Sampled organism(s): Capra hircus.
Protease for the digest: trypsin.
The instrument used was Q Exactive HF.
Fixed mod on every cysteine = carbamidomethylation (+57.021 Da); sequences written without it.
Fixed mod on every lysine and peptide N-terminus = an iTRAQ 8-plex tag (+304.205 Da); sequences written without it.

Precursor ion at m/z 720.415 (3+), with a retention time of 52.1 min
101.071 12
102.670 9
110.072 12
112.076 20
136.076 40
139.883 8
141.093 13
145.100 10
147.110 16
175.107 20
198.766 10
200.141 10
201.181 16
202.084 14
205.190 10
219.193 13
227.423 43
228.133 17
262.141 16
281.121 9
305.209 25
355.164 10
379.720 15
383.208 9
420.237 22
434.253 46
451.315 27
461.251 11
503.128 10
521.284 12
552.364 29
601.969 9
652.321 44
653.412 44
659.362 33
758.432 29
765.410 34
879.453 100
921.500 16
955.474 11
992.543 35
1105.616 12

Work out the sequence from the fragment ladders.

The neutral mass of the precursor (m/z 720.415, 3+) is 2158.223 Da.

Take water plus a proton (19.018) as the start and read the y series from the C-terminus:
y1 451.315: +432.297 = K(+304.21)
y2 552.364: +101.049 = T
y3 653.412: +101.048 = T
End of the y ladder to MH+: 1505.82 = an open gap

b ladder from the N-terminus, baseline proton = 1.007:
b1 420.237: +419.230 = D with the terminal +304.21
b2 521.284: +101.047 = T
b3 652.321: +131.037 = M
b4 765.410: +113.089 = L/I
b5 879.453: +114.043 = N
b6 992.543: +113.090 = L/I
b7 1105.616: +113.073 = L/I

Across the two ladders, b 1105.616 to the complement of y 653.412: 401.21 = an open gap

These singly charged ions give only part of the sequence: DTMLNLL{401.21}TTK. Read L as L or I.

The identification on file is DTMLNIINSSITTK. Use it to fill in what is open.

- NSSI: calculated 401.191, observed 401.21
Calculated mass 2158.213 Da; observed 2158.223 Da.

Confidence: 90%
What each peak is: whole tag (305.209) | b1 (420.237) | y1 (451.315) | b2 (521.284) | y2 (552.364) | b3 (652.321) | y3 (653.412) | b4 (765.410) | b5 (879.453) | b6 (992.543) | b7 (1105.616)